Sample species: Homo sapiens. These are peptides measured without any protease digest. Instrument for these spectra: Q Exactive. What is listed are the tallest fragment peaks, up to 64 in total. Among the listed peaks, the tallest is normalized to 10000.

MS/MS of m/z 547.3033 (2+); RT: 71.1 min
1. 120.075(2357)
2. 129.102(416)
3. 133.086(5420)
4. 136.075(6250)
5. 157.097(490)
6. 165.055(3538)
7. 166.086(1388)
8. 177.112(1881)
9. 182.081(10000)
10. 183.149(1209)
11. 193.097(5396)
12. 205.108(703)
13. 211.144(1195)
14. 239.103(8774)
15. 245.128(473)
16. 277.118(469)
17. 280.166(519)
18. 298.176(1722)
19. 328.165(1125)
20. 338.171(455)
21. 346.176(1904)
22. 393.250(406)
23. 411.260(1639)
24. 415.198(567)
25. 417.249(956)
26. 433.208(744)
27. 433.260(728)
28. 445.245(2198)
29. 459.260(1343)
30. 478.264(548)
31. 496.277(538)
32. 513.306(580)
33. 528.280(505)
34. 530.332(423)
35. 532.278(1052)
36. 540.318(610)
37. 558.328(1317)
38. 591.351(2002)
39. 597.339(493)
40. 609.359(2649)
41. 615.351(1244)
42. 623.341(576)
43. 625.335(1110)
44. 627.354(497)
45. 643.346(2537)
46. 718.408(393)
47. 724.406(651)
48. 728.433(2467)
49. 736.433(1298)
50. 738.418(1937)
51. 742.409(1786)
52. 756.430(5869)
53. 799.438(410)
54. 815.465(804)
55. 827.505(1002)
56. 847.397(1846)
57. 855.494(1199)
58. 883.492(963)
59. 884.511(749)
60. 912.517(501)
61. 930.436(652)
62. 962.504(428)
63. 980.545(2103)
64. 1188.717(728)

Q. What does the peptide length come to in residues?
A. Residue count: 10.

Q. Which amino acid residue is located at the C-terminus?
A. That is tyrosine (Y).

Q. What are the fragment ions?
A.
182.081: y1
239.103: y2
338.171: y3
211.144: b2
411.260: b4
609.359: b6
756.430: b7
855.494: b8
912.517: b9
962.504: y9-H2O
393.250: b4-H2O
591.351: b6-H2O
738.418: b7-H2O
183.149: a2
728.433: a7
827.505: a8
129.102: internal-VG-CO
157.097: internal-VG
280.166: internal-PIS-H2O
298.176: internal-PIS
328.165: internal-PTF-H2O
346.176: internal-PTF
433.208: internal-SPTF
445.245: internal-PTFV
496.277: internal-PISPT
643.346: internal-PISPTF
136.075: Y immonium

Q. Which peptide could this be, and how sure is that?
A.
1. LPISPTFVGY | 95%

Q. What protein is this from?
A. Solute carrier family 23 member 2 (SLC23A2, Q9UGH3), residues 619 to 628.